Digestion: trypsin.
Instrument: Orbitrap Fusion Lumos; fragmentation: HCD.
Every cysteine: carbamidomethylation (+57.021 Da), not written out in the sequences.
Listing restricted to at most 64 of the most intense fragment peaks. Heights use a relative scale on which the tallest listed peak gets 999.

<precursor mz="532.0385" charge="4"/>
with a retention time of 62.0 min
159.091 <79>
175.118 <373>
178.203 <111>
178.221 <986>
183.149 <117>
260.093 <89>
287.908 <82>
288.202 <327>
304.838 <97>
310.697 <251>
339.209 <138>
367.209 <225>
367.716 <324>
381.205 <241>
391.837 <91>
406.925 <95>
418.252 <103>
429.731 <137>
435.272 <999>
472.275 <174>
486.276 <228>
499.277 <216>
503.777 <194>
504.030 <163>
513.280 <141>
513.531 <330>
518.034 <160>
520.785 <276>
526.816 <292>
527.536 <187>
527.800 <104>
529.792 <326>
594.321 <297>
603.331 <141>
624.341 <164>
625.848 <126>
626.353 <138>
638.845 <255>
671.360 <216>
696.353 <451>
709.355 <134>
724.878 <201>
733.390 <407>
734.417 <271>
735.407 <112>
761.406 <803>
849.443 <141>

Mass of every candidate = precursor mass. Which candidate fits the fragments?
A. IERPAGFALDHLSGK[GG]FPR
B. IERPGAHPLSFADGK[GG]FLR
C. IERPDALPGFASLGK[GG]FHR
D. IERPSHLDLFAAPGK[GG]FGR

IERPGAHPLSFADGK[GG]FLR, candidate B.

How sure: 99%
Ion assignments:
175.118 y1
288.202 y2
339.209 y4++
367.716 y5++
381.205 b7++
418.252 y3-NH3
429.731 b8++
435.272 y3
486.276 b9++
520.785 b10-H2O++
527.536 p-H2O++++
529.792 b10++
594.321 b11-H2O++
603.331 b11++
624.341 b6
638.845 b12++
671.360 y17+++
696.353 b13++
724.878 b14++
734.417 y5
761.406 b7
849.443 y6